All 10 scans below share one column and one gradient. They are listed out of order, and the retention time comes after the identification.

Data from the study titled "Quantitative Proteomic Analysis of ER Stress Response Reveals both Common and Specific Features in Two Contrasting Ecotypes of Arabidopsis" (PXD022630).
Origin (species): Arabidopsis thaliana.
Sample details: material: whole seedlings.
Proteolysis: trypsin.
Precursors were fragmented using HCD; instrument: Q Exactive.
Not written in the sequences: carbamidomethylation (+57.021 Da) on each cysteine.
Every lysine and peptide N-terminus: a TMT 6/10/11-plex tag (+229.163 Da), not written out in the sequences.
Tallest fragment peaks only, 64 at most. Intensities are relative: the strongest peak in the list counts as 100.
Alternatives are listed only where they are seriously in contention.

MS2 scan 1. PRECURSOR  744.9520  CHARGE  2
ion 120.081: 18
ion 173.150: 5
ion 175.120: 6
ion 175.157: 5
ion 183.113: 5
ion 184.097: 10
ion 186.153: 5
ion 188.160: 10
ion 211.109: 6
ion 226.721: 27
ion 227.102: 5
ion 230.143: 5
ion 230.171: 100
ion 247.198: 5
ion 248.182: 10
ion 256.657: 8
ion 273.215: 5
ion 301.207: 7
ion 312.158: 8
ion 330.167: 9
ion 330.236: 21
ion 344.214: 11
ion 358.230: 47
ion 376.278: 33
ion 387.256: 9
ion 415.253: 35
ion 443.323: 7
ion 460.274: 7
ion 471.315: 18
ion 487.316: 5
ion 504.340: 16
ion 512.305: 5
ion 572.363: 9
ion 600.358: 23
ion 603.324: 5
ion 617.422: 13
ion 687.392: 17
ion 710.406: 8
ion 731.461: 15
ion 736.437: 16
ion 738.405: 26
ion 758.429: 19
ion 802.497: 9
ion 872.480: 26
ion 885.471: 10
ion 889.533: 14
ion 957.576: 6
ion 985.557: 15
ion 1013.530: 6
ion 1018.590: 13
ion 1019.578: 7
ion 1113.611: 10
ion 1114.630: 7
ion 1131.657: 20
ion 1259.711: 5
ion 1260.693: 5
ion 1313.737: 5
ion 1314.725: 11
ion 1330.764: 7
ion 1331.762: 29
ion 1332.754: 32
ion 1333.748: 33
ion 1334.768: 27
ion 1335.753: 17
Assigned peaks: whole tag at 230.171, int LES-H2O at 312.158, int LES at 330.167, a1 at 330.236, b1 at 358.230, y1 at 376.278, a2 at 443.323, b2 at 471.315, y2-NH3 at 487.316, y2 at 504.340, a3 at 572.363, b3 at 600.358, y3 at 617.422, b4 at 687.392, y4 at 731.461, p-NH3++ at 736.437, b5 at 758.429, y5 at 802.497, b6 at 872.480, y6 at 889.533, b7 at 985.557, y7 at 1018.590, y7 iso1 at 1019.578, b8 at 1113.611, y8-NH3 at 1114.630, y8 at 1131.657
Proposed peptides: {"QLESANLQK": "very strong, 99%"}
RT (min): 14.8

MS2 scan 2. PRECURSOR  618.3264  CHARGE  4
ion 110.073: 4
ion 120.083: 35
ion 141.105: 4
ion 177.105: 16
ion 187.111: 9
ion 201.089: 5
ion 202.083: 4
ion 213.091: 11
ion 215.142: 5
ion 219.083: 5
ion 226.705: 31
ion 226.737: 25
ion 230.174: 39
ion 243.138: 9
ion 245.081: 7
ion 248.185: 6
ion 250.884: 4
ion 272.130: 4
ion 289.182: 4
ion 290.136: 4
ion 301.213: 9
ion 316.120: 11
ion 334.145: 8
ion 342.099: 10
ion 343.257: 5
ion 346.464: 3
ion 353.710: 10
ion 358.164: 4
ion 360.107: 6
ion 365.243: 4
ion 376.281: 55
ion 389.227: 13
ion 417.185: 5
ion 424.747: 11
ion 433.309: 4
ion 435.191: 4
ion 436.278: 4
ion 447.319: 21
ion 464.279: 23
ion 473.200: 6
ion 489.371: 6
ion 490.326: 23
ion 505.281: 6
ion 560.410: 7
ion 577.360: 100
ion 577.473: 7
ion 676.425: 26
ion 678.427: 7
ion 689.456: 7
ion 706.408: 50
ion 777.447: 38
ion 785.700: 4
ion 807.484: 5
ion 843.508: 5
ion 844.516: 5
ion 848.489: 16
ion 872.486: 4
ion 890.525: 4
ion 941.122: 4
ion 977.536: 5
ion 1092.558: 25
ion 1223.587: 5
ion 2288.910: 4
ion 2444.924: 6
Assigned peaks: int VS at 187.111, int EA at 201.089, int SN at 202.083, int IE-CO at 215.142, whole tag at 230.174, int IE at 243.138, int ED at 245.081, int EAA at 272.130, y3++ at 289.182, b1 at 301.213, int AED at 316.120, int EDD-H2O at 342.099, int LED at 358.164, int EDD at 360.107, y1 at 376.281, a2 at 436.278, b2 at 464.279, int LEDD at 473.200, y2 at 490.326, b3 at 577.360, y4 at 676.425, b4 at 706.408, b5 at 777.447, b6 at 848.489, y6 at 890.525, b7 at 977.536, b8 at 1092.558, b9 at 1223.587
Proposed peptides: {"AYIEAAEDMLEDDVVSNK": "very strong, 99%"}
RT (min): 47.0

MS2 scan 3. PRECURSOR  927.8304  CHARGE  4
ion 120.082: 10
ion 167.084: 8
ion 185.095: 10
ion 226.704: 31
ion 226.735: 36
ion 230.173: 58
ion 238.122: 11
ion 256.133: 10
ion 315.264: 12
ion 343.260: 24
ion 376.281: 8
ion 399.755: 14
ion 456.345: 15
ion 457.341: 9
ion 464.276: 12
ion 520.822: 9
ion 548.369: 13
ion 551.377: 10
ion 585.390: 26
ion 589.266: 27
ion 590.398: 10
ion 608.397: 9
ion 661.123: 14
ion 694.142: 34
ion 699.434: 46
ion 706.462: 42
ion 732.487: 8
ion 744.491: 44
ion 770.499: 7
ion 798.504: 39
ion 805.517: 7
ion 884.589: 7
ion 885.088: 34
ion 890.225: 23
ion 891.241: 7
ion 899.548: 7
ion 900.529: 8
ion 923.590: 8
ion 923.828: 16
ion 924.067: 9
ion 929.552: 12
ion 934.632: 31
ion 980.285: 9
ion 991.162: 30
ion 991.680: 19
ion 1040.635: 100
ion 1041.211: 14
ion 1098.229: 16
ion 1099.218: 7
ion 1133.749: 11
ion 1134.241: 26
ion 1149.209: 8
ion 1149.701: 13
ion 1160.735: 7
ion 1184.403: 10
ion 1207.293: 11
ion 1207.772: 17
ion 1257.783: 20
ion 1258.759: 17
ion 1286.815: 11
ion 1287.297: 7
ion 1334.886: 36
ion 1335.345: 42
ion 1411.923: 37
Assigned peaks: imm F at 120.082, int PS-H2O at 167.084, int PS at 185.095, whole tag at 230.173, int PSA-H2O at 238.122, int PSA at 256.133, a1 at 315.264, b1 at 343.260, y1 at 376.281, b2 at 456.345, int VK at 457.341, y3 at 548.369, y6++ at 551.377, b3 at 585.390, int PSAFAD at 589.266, y10+++ at 590.398, y7++ at 608.397, y12+++ at 661.123, y13+++ at 694.142, b4 at 699.434, y9++ at 706.462, y14+++ at 732.487, y5 at 744.491, a5 at 770.499, b5 at 798.504, y10++ at 885.088, y19+++ at 890.225, y11++ at 934.632, y12++ at 991.162, y12++ iso1 at 991.680, b7 at 1040.635, y14++ at 1098.229, y15++ at 1133.749, y15++ iso1 at 1134.241, b17++ at 1149.209, b17++ iso1 at 1149.701, y16++ at 1207.293, y9 at 1411.923
Proposed peptides: {"ILENVELPSAFADVIVKPVNKPVTAK": "very strong, 99%"}
RT (min): 48.2

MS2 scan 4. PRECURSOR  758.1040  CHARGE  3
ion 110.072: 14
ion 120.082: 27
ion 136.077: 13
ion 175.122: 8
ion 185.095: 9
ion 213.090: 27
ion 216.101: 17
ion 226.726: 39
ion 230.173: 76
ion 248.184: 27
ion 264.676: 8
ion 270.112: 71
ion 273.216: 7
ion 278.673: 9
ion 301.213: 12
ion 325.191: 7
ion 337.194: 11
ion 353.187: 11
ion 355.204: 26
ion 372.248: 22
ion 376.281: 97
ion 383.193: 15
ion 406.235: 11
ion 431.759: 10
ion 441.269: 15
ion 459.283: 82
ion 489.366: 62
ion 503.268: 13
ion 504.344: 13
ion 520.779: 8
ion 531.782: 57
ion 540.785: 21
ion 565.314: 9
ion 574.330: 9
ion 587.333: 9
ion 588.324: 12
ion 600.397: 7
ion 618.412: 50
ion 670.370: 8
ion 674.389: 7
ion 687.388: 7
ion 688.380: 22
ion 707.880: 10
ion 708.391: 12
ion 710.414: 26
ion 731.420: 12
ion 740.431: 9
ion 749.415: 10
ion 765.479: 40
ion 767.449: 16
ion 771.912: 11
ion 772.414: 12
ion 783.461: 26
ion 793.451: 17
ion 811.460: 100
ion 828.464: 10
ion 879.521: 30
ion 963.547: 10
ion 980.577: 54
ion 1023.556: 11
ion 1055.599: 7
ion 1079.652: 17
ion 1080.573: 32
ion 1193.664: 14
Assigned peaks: imm F at 120.082, int SP at 185.095, int PD at 213.090, int TN at 216.101, whole tag at 230.173, int PDG at 270.112, a1 at 273.216, b1 at 301.213, int ASPP at 353.187, b2 at 372.248, y1 at 376.281, int PDGL at 383.193, y5-NH3++ at 431.759, b3-H2O at 441.269, b3 at 459.283, y2 at 489.366, y3-H2O at 600.397, y3 at 618.412, y10-NH3++ at 674.389, b6 at 710.414, y11++ at 731.420, y4 at 765.479, a7 at 783.461, b7-H2O at 793.451, b7 at 811.460, y5 at 879.521, y6-NH3 at 963.547, y6 at 980.577, b9 at 1023.556, y7 at 1079.652, b10 at 1080.573, b11 at 1193.664
Proposed peptides: {"AASPPGTPDGLVTNFEIK": "very strong, 99%"}
RT (min): 36.2

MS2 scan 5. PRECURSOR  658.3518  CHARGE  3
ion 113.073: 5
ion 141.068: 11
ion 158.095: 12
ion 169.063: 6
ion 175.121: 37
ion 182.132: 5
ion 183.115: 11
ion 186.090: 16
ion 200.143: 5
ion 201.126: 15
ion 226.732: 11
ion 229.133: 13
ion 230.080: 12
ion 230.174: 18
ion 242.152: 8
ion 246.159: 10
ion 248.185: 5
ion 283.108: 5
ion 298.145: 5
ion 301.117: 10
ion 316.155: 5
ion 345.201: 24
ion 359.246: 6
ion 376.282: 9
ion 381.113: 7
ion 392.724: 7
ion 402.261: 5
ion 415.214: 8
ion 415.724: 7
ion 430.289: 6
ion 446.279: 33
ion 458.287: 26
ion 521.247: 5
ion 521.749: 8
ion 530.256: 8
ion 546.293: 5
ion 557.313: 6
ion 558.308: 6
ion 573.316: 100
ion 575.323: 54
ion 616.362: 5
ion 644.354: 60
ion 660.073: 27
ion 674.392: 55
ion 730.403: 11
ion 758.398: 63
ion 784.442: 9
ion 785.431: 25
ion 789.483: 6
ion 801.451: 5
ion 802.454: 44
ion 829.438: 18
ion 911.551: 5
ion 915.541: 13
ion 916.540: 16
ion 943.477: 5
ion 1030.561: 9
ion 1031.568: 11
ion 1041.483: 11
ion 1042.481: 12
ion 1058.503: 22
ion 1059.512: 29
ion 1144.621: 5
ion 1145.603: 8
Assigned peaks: y1-NH3 at 158.095, y1 at 175.121, int SL-H2O at 183.115, int AN at 186.090, int SL at 201.126, y2-NH3 at 229.133, int ND at 230.080, whole tag at 230.174, int LQ at 242.152, y2 at 246.159, int VES-H2O at 298.145, int DAN at 301.117, int VES at 316.155, b1 at 345.201, y3 at 359.246, y7-H2O++ at 392.724, a2 at 430.289, y4 at 446.279, b2 at 458.287, y5-H2O at 557.313, b3 at 573.316, y5 at 575.323, a4 at 616.362, b4 at 644.354, y6 at 674.392, a5 at 730.403, b5 at 758.398, y7-H2O at 784.442, y7-NH3 at 785.431, a6 at 801.451, y7 at 802.454, b6 at 829.438, y8 at 915.541, b7 at 943.477, y9 at 1030.561, b8-NH3 at 1041.483, b8-NH3 iso1 at 1042.481, b8 at 1058.503, y10 at 1144.621
Proposed peptides: {"DIDANANDLQVESLAR": "very strong, 99%"}
RT (min): 26.5

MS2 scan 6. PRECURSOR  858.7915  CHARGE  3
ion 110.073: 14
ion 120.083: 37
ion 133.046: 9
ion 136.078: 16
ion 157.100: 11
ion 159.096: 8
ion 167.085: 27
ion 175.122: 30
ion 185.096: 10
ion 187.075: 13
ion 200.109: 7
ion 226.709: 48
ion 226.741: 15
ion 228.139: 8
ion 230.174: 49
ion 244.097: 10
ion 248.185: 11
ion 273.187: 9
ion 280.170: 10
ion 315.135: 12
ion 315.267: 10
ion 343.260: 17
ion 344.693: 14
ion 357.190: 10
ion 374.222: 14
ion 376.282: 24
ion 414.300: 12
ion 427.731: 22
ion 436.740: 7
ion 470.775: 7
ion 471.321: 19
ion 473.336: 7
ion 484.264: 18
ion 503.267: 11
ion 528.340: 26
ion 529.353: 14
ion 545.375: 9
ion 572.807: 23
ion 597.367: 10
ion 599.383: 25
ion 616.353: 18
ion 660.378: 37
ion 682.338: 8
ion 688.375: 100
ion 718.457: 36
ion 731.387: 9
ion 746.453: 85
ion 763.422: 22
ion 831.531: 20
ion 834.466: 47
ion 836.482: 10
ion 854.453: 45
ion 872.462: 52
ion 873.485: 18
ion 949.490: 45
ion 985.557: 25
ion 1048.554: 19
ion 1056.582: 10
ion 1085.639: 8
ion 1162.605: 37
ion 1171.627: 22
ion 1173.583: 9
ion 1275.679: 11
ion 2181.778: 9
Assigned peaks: imm F at 120.083, imm C(cam) at 133.046, int PS-CO at 157.100, int PS-H2O at 167.085, y1 at 175.122, int PS at 185.096, int AD at 187.075, int QA at 200.109, int LN at 228.139, whole tag at 230.174, int DQ at 244.097, int ADQ at 315.135, a1 at 315.267, b1 at 343.260, y3-NH3 at 357.190, y3 at 374.222, b2 at 414.300, b3 at 471.321, y4 at 503.267, b4 at 528.340, y10-H2O++ at 572.807, y5 at 616.353, a5 at 660.378, b5 at 688.375, y6 at 763.422, y7 at 834.466, b7-H2O at 854.453, b7 at 872.462, y8 at 949.490, b8 at 985.557, y9 at 1048.554, b9 at 1056.582, y10 at 1162.605, b10 at 1171.627, y11 at 1275.679
Proposed peptides: {"LAGGCPSIADQLNVDAFLEQAR": "very strong, 99%"}
RT (min): 46.0

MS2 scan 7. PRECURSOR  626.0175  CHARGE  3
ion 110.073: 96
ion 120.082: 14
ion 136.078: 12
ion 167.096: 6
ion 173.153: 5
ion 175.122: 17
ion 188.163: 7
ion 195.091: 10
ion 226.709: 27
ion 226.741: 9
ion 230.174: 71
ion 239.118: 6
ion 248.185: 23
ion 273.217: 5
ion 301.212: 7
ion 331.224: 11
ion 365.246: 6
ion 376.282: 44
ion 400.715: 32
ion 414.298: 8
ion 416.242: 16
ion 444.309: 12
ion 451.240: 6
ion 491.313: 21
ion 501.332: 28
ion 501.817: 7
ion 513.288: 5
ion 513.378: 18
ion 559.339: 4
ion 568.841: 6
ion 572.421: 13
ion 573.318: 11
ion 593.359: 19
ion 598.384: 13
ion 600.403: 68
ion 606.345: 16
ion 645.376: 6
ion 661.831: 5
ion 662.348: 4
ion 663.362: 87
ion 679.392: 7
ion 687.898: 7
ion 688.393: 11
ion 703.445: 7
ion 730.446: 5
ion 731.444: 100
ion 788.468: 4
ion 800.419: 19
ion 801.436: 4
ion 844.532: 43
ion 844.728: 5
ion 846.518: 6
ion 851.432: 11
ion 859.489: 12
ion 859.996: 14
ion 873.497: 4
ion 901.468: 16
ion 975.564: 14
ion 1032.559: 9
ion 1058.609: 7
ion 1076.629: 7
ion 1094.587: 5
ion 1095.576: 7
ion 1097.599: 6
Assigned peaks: imm H at 110.073, int HG-CO at 167.096, int HG at 195.091, whole tag at 230.174, int TH at 239.118, b1 at 331.224, y1 at 376.282, y5++ at 400.715, b2 at 444.309, y6++ at 451.240, y2 at 491.313, b3 at 501.332, b4 at 600.403, y3 at 606.345, y4 at 663.362, a5 at 703.445, b5 at 731.444, y5 at 800.419, b6 at 844.532, y6 at 901.468, b7 at 975.564, b8-H2O at 1058.609, b8 at 1076.629
Proposed peptides: {"TIGVMIMTHGDDK": "very strong, 99%"}
RT (min): 26.8

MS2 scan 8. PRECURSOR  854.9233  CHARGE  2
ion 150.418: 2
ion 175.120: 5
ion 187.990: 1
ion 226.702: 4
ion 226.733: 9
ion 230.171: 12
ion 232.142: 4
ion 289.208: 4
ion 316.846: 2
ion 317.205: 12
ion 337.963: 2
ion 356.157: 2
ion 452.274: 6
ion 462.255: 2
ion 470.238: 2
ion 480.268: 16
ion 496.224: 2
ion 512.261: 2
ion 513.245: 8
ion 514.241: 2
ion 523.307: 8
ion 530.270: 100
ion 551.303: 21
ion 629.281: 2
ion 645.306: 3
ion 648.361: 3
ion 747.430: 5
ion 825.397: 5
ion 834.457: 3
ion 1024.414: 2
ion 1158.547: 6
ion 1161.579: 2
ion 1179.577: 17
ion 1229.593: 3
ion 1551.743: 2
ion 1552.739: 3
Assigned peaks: y1 at 175.120, whole tag at 230.171, a1 at 289.208, b1 at 317.205, int PGNS at 356.157, a2 at 452.274, b2-H2O at 462.255, b2 at 480.268, y5-H2O at 512.261, y5-NH3 at 513.245, y5-NH3 iso1 at 514.241, a3 at 523.307, y5 at 530.270, b3 at 551.303, int PVSTED at 629.281, y6 at 645.306, b4 at 648.361, b5 at 747.430, b6 at 834.457, y11 at 1158.547, b9-H2O at 1161.579, b9 at 1179.577, y12 at 1229.593
Proposed peptides: {"SYAPVSTEDPGNSR": "strong, 90%"}
RT (min): 9.8

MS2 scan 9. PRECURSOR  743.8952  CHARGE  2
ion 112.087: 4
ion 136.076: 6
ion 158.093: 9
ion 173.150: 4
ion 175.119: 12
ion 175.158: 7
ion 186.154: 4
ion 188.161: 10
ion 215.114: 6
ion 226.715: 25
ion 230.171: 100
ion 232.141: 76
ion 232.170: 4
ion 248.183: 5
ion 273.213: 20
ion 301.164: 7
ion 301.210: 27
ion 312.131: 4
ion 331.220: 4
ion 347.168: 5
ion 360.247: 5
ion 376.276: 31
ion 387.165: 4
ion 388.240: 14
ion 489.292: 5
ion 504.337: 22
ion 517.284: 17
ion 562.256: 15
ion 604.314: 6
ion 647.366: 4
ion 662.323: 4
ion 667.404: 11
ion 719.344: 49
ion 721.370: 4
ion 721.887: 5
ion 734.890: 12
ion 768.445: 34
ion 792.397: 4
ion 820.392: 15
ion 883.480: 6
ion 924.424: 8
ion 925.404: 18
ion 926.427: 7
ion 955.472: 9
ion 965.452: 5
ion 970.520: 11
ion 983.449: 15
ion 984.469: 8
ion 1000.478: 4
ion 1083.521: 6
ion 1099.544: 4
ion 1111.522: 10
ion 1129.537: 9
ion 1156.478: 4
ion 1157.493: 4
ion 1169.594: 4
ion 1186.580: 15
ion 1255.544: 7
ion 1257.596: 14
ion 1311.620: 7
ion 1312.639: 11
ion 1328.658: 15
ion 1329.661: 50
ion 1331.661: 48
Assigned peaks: imm Y at 136.076, whole tag at 230.171, a1 at 273.213, b1 at 301.210, a2 at 360.247, y1 at 376.276, b2 at 388.240, a3 at 489.292, y2 at 504.337, b3 at 517.284, b4 at 604.314, y3 at 667.404, b5 at 719.344, p-H2O++ at 734.890, y4 at 768.445, a6 at 792.397, b6 at 820.392, y5 at 883.480, a7 at 955.472, b7-H2O at 965.452, y6 at 970.520, b7 at 983.449, b7 iso1 at 984.469, a8 at 1083.521, y7 at 1099.544, b8 at 1111.522, y8 at 1186.580
Proposed peptides: {"ASESDTYQK": "strong, 90%"}
RT (min): 8.0

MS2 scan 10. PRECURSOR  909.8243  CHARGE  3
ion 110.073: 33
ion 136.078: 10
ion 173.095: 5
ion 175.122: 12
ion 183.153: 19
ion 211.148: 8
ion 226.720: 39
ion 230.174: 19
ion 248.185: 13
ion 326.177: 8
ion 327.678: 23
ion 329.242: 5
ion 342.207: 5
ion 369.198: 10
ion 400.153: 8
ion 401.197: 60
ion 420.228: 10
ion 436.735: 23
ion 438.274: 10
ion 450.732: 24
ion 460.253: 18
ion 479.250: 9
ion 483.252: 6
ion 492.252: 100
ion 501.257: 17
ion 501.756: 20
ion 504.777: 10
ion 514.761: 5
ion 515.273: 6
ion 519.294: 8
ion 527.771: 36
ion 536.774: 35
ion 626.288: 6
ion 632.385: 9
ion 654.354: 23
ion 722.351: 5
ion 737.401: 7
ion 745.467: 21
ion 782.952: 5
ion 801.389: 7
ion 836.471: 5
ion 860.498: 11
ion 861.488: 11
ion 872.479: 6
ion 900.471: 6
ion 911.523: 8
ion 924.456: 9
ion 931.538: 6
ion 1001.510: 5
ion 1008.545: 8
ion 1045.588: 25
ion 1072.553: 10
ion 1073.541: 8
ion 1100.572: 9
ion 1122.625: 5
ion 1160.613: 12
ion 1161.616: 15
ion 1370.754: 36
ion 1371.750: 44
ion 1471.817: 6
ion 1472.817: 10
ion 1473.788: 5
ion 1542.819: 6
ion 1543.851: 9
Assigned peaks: imm H at 110.073, int TA at 173.095, y1 at 175.122, int PI-CO at 183.153, int PI at 211.148, whole tag at 230.174, int PID at 326.177, b4++ at 327.678, int DII at 342.207, b5++ at 401.197, y4 at 420.228, b2 at 438.274, b6++ at 450.732, b7-H2O++ at 492.252, b7++ at 501.257, b7++ iso1 at 501.756, y5 at 519.294, b8-H2O++ at 527.771, b8++ at 536.774, int PIDNAD at 626.288, y6 at 632.385, b4 at 654.354, b5-CH4SO at 737.401, y7 at 745.467, b5 at 801.389, b6-CH4SO at 836.471, y8 at 860.498, y8 iso1 at 861.488, b6 at 900.471, y9 at 931.538, b7 at 1001.510, b8-CH4SO at 1008.545, y10 at 1045.588, b8 at 1072.553, b8 iso1 at 1073.541, y11 at 1160.613, y11 iso1 at 1161.616, y13 at 1370.754, y13 iso1 at 1371.750, y14 at 1471.817, y14 iso1 at 1472.817, y15 at 1542.819
Proposed peptides: {"AHTDM[Oxidation]VTAIATPIDNADIIVSASR": "very strong, 99%"}
RT (min): 32.2